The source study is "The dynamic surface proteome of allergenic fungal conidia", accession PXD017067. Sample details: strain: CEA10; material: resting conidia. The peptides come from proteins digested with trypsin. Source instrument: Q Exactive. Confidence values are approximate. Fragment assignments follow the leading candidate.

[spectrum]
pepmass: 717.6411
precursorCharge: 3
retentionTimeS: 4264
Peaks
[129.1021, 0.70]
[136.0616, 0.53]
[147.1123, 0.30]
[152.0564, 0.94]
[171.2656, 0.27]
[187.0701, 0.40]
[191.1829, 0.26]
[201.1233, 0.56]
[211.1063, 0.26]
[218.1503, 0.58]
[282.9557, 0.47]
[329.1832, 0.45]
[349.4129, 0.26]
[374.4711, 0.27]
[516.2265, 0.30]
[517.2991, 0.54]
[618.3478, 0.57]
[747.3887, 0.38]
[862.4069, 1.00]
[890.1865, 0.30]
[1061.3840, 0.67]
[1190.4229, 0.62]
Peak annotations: 147.1123 (y1 +K), 218.1503 (y2 +A), 517.2991 (y5 +GLE), 618.3478 (y6 +T), 747.3887 (y7 +E), 862.4069 (y8 +D), 516.2265 (b4), 1061.3840 (b9), 1190.4229 (b10 +E), 129.1021 (y1-H2O), 201.1233 (y2-NH3), 329.1832 (y3-H2O), 187.0701 (int. GE)
Peptide call: KEEEEDDGEEVDETGLEAK
Estimated probability: 99%
Modifications: none; Monoisotopic mass: 2149.9023 Da; Mass error: -0.4 ppm; Share of listed intensity explained: 66%; Cleavages seen: 9 of 18; Protein: Nascent polypeptide-associated complex subunit alpha (egd2, Q4WD81); Position in protein: 150-168; Stretches of unproven order: K1-E4, E5-E9, G15-E17